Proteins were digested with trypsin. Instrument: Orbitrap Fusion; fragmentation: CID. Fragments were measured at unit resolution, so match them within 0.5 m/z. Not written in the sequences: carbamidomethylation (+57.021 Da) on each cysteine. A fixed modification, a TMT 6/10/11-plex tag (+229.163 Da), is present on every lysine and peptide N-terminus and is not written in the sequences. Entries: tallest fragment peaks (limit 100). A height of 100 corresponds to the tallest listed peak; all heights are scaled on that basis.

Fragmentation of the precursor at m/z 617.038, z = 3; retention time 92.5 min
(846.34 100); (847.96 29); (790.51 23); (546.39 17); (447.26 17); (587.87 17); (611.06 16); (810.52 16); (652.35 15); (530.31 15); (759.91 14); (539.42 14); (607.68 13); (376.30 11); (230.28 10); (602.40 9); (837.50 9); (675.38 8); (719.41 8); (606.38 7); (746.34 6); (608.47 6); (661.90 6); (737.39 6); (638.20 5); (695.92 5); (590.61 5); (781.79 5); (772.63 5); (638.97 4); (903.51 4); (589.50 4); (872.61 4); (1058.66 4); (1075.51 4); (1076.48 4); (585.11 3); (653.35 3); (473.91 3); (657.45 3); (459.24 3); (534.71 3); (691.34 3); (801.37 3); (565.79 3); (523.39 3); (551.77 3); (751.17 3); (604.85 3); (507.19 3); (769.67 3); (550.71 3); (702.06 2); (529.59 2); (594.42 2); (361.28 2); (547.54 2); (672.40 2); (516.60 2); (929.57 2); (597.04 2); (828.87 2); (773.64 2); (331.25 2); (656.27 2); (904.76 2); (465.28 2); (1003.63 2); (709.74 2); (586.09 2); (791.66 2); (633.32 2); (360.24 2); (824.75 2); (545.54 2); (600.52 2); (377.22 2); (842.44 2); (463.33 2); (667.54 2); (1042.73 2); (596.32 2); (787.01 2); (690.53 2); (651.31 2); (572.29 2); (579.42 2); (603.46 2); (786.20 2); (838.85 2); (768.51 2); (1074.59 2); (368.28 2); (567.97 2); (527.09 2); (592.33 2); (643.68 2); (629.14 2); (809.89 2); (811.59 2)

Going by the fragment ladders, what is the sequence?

Precursor record: m/z 617.038 | charge 3+ | neutral mass 1848.092 Da.

The y series is read from the C-terminus and starts from water plus a proton (19.018):
y1 376.30: +357.28 = K(+229.16)
y2 447.26: +70.96 = A
y3 546.39: +99.13 = V
y4 675.38: +128.99 = E
Gap from the last y ion to MH+: 1173.72 = a gap, not read here

b ions, from the N-terminus, starting at a proton (1.007):
b1 331.25: +330.24 = T with the terminal +229.16
b2 459.24: +127.99 = Q
b3 606.38: +147.14 = F
b4 719.41: +113.03 = L/I
b6 903.51: +184.10 = a gap that fits A + L/I, or P + S (order open)

Across the two ladders, b 903.51 to the complement of y 675.38: 271.22 = a gap that fits D + R (order open)

Partial sequence: TQFL[gap 184.10][gap 271.22]EVAK. Read L as L or I.

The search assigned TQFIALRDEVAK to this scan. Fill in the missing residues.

The gap of 184.10 is AL, calculated 184.121.
The gap of 271.22 is RD, calculated 271.128.
Total: 1848.087 Da calculated, 1848.092 Da from the precursor.

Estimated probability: 99%
Ions assigned:
y_5 or b_5	790.51
y_3	546.39
y_2	447.26
b_8++	587.87
precursor-H2O+++	611.06
b_9++	652.35
y_7++ or b_7++	530.31
y_11++	759.91
y_1	376.30
b_2++	230.28
y_4	675.38
b_4	719.41
b_3	606.38
b_11++	737.39
y_10++	695.92
b_6	903.51
y_6++	473.91
y_4-H2O	657.45
b_2	459.24
y_3 13C	547.54
b_1	331.25
y_1 13C	377.22